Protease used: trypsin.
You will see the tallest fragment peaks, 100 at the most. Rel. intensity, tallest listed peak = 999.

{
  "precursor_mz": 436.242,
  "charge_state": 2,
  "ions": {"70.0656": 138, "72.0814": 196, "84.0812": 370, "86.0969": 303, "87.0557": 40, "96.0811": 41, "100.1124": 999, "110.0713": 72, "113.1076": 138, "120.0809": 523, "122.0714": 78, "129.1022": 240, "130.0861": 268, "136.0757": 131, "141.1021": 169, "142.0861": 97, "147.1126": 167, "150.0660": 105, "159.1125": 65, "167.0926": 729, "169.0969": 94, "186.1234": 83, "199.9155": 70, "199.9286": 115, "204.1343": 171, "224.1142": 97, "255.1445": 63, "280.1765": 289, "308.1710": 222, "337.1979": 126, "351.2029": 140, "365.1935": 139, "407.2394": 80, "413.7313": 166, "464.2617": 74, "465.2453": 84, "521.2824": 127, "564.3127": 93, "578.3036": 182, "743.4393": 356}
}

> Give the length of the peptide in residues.
8 residues in total.

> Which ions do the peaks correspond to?
mz,ion
147.1126,y1
351.2029,y3
465.2453,y4
407.2394,b4
521.2824,b5
578.3036,b6
129.1022,y1-H2O
130.0861,y1-NH3
167.0926,a2
72.0814,imm(V)
84.0812,imm(K-NH3)
86.0969,imm(L/I)
87.0557,imm(N)
110.0713,imm(H)
120.0809,imm(F)

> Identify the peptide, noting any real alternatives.
HGVLNGFK
Estimated probability: 90%
Next best: HGLVNGFK (prob. 5%)

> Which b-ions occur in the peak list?
b4, b5 and b6.

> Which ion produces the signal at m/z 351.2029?
That peak, m/z 351.2029, is y3: the last 3 residues (GFK), charge 1+.

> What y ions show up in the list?
y1, y3 and y4.